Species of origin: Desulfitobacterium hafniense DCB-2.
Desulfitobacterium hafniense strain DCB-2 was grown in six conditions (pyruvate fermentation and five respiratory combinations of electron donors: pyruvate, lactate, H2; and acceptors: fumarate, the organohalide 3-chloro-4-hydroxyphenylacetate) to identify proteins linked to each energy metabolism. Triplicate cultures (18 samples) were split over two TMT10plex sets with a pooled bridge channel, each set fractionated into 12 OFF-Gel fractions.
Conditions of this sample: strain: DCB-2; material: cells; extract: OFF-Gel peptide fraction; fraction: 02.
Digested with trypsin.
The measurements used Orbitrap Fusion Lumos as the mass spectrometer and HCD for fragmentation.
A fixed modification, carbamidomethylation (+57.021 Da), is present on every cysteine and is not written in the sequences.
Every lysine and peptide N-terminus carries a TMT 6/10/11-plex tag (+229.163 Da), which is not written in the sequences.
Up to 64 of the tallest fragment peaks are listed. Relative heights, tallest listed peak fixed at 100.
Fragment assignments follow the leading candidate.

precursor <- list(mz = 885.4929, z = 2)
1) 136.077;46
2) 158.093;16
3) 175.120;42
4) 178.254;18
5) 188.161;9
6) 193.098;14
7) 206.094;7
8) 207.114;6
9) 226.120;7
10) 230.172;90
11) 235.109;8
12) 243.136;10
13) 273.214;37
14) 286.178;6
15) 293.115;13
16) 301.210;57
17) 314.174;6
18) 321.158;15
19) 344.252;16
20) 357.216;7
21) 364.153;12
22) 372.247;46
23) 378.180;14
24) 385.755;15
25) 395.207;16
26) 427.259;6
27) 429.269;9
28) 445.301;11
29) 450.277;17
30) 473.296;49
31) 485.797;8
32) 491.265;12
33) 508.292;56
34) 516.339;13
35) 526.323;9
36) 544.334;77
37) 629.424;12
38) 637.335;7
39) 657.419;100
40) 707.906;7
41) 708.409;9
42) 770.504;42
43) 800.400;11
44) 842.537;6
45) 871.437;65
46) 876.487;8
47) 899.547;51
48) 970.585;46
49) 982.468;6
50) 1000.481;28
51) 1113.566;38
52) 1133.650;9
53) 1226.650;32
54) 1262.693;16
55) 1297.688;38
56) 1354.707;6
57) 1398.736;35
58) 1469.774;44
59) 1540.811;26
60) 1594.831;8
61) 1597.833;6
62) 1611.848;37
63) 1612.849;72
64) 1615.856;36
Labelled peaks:
b5 657.42
whole tag 230.17
b4 544.33
y7 871.44
b1 301.21
y4 508.29
b7 899.55
b3 473.30
b8 970.59
immonium Y 136.08
b2 372.25
y13 1469.77
b6 770.50
y1 175.12
y11 1297.69
y9 1113.57
a1 273.21
y12 1398.74
y10 1226.65
y8 1000.48
a2 344.25
y1-NH3 158.09
y3 395.21
b10 1262.69
y2-NH3 321.16
y3-NH3 378.18
YE internal 293.12
a4 516.34
EAY internal 364.15
y4-NH3 491.27
a5 629.42
y6 800.40
a3 445.30
IE internal 243.14
b9 1133.65
b4-H2O 526.32
precursor-H2O^2 876.49
AY internal 235.11
ATAL internal 357.22
y5 637.34
IEA internal 314.17
ALIE internal 427.26
TAL internal 286.18
y8-H2O 982.47
AY-CO internal 207.11
Best candidate: AATALIEAYELGYR, very high
Error: +8.5 ppm
Share of listed intensity explained: 80%
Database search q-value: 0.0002
Protein match: Glycosyl transferase family 2 (Dhaf_4188, B8FTV3)
Location: 589-602
Species: Desulfitobacterium hafniense
Neutral mass: 1768.971 Da
Order taken from the database: G12-Y13